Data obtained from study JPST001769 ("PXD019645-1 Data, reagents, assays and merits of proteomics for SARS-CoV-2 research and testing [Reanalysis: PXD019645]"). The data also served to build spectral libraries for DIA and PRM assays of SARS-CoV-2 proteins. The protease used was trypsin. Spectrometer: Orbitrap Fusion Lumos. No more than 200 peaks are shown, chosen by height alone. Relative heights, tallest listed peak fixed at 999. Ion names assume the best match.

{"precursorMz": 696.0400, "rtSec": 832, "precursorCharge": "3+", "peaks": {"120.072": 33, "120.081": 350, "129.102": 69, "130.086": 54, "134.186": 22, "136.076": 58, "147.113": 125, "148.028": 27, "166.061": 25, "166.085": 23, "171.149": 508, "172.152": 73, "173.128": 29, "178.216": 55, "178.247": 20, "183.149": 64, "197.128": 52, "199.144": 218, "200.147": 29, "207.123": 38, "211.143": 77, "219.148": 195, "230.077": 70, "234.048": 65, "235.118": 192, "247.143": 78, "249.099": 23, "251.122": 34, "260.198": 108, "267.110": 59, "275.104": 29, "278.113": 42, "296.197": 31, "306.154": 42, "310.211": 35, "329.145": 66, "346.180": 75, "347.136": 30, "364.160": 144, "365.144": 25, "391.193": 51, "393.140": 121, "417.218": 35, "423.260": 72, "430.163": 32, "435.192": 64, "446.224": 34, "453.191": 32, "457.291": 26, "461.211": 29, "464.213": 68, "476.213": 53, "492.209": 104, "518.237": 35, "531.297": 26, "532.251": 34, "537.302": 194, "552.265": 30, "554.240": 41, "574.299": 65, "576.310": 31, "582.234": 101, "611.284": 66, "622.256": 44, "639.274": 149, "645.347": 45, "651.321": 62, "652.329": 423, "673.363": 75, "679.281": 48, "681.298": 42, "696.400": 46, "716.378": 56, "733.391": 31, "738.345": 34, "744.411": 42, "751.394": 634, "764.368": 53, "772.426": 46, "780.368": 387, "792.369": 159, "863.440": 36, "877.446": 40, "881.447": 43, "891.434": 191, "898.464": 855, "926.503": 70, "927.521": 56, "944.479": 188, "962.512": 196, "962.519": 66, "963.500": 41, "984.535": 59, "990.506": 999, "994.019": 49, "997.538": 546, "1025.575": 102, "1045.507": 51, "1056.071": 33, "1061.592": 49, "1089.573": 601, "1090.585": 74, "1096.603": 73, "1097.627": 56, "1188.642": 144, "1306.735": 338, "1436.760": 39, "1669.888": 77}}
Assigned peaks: 990.506 -> b9, 898.464 -> y7, 751.394 -> y6, 1089.573 -> b10, 997.538 -> y8, 171.149 -> a2, 652.329 -> y5, 780.368 -> b7, 120.081 -> Imm-F, 1306.735 -> y11, 199.144 -> b2, 962.512 -> a9, 219.148 -> VF-CO internal, 537.302 -> y4, 235.118 -> PH internal, 944.479 -> y16++, 1188.642 -> b11, 364.160 -> PHE internal, 147.113 -> y1, 393.140 -> DNY internal, 260.198 -> y2, 492.209 -> VDNY internal, 1025.575 -> b10-CH4SO, 247.143 -> VF internal, 211.143 -> PL internal, 1669.888 -> y14, 673.363 -> PHEPLV internal, 346.180 -> b3, 1090.585 -> b10 isotope, 1096.603 -> y9, 172.152 -> a2 isotope, 423.260 -> y3, 230.077 -> DN internal, 926.503 -> b9-CH4SO, 129.102 -> y1-H2O, 329.145 -> VDN internal, 574.299 -> PHEPL internal, 183.149 -> PL-CO internal, 651.321 -> b6, 267.110 -> HE internal, 136.076 -> Imm-Y, 130.086 -> y1-NH3, 476.213 -> FVDN internal, 994.019 -> y17++, 881.447 -> y7-NH3, 278.113 -> NY internal, 306.154 -> APH internal, 207.123 -> PH-CO internal, 310.211 -> PLV internal, 417.218 -> b4, 453.191 -> M[Oxidation]APH internal, 733.391 -> y6-H2O, 461.211 -> PHEP internal, 200.147 -> b2 isotope, 249.099 -> HE-H2O internal
Interpretation: VVM[Oxidation]APHEPLVVFVDNYIK
Conf.: near certain, 99%
Modified residues: oxidation on M3 | Chemical formula: C98H152N22O26S | Calculated mass: 2085.0969 Da | Error: +0.6 ppm | Explained intensity: 78% | Backbone bonds with an ion: 15 of 17 | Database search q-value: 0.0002